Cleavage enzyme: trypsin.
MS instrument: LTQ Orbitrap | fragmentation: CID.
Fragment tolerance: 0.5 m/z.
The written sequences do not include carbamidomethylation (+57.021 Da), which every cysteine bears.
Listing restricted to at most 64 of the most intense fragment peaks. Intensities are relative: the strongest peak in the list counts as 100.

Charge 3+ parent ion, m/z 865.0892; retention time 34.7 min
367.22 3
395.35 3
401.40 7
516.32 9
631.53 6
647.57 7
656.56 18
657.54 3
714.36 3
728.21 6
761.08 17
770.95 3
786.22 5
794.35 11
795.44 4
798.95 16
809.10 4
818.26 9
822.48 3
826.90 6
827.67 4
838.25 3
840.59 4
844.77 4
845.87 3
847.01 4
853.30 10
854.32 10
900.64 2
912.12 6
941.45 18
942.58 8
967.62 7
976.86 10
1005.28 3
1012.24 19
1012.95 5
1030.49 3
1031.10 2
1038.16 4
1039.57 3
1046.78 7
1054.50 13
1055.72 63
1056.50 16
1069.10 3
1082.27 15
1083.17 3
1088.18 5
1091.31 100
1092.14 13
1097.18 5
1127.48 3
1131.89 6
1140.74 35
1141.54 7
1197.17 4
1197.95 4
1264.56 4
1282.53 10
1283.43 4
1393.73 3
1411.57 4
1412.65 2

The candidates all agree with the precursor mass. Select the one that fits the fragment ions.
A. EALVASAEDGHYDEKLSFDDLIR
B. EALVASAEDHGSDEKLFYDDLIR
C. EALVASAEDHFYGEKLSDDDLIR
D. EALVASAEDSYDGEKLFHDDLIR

B, namely EALVASAEDHGSDEKLFYDDLIR.

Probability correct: 99%
Identified fragments:
401.40  y(3)
516.32  y(4)
794.35  y(6)
941.45  y(7)
1054.50  y(8)
656.56  y(10)^2
854.32  y(14)^2
912.12  y(15)^2
976.86  y(16)^2
1012.24  y(17)^2
1055.72  y(18)^2
1091.31  y(19)^2
1140.74  y(20)^2
1197.17  y(21)^2
1282.53  b(13)
1411.57  b(14)
826.90  b(16)^2
900.64  b(17)^2
1039.57  b(19)^2
1097.18  b(20)^2
1082.27  y(19)-H2O^2
1264.56  b(13)-H2O
1030.49  b(19)-H2O^2
761.08  y(20)^3 or b(15)-H2O^2
818.26  b(16)-H2O^2 or b(16)-NH3^2
795.44  y(6) iso1
942.58  y(7) iso1
1283.43  b(13) iso1
1412.65  b(14) iso1